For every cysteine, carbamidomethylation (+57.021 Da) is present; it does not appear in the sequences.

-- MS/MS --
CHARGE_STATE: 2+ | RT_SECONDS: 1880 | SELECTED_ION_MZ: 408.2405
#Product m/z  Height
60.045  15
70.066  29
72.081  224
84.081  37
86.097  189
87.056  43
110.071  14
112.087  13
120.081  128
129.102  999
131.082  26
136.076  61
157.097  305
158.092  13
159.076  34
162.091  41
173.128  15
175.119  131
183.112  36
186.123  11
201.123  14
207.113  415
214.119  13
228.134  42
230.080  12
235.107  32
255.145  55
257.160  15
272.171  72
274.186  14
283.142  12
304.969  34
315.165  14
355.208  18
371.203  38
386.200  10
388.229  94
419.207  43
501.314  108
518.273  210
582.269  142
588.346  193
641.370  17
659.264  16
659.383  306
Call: (+43.01)-IAKGEVR (confidence 0.85)
Chemical formula: C34H62N12O11; Calculated monoisotopic mass: 814.4661 Da; Error: +0.4 ppm; Share of listed intensity explained: 58%; Protein match: Poly [ADP-ribose] polymerase (DPMN_086853, A0A9D4KS60); Order not fixed by the main ion series: K3-E5
Annotated peaks: [(175.119, "y1"), (274.186, "y2"), (588.346, "y5"), (659.383, "y6"), (157.097, "b1"), (228.134, "b2"), (158.092, "y1-NH3"), (257.160, "y2-NH3"), (386.200, "y3-NH3"), (129.102, "a1"), (186.123, "int. KG"), (315.165, "int. KGE"), (72.081, "imm(V)"), (84.081, "imm(K-NH3)"), (86.097, "imm(L/I)"), (112.087, "imm(R-NH3)")]

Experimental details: Organism: Dreissena polymorpha. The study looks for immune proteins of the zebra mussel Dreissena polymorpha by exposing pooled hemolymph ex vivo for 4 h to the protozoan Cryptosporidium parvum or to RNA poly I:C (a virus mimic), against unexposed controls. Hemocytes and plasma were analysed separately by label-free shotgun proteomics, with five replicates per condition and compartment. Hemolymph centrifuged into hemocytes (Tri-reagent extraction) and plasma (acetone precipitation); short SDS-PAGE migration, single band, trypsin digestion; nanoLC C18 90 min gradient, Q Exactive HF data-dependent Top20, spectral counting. Digestion: trypsin. For these measurements the instrument was Q Exactive HF.